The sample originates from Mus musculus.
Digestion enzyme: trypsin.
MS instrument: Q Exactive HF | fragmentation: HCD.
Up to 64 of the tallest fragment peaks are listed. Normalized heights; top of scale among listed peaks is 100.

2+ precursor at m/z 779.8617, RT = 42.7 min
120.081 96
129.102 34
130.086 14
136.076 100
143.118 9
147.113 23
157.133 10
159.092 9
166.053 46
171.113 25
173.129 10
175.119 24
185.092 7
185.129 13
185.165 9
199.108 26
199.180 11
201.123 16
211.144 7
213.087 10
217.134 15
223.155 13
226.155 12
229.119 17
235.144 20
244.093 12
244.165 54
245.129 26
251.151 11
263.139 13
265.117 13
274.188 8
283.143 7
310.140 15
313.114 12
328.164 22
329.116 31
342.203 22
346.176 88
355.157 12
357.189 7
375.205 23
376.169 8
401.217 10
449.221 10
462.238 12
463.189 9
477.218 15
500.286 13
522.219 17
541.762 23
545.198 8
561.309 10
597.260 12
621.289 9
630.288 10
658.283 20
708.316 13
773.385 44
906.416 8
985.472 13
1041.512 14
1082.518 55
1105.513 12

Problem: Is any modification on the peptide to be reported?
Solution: No, none.

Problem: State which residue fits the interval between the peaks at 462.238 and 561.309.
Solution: The gap equals 99.071 and corresponds to valine (V), which has a residue mass of 99.068.

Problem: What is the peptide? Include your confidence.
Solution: TPFMPPDPDVSPMK [90%]

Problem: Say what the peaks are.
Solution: imm(F) = 120.081; y1-H2O = 129.102; y1-NH3 = 130.086; y1 = 147.113; a2 = 171.113; b2 = 199.108; internal PPD = 310.140; b3-H2O = 328.164; b3 = 346.176; y3 = 375.205; internal PFM = 376.169; a4 = 449.221; y4 = 462.238; b4 = 477.218; internal PPDPD = 522.219; y10(2+) = 541.762; y5 = 561.309; internal PPDPDV = 621.289; y7 = 773.385; y9 = 985.472; y10 = 1082.518

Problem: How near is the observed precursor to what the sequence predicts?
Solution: Error -7.6 ppm vs. calculated m/z 779.8676.

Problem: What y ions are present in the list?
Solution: y1, y3, y4, y5, y7, y9 and y10.

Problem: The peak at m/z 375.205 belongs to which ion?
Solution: The peak at m/z 375.205 is the ion y3, which here means the last 3 residues (PMK), charge 1+.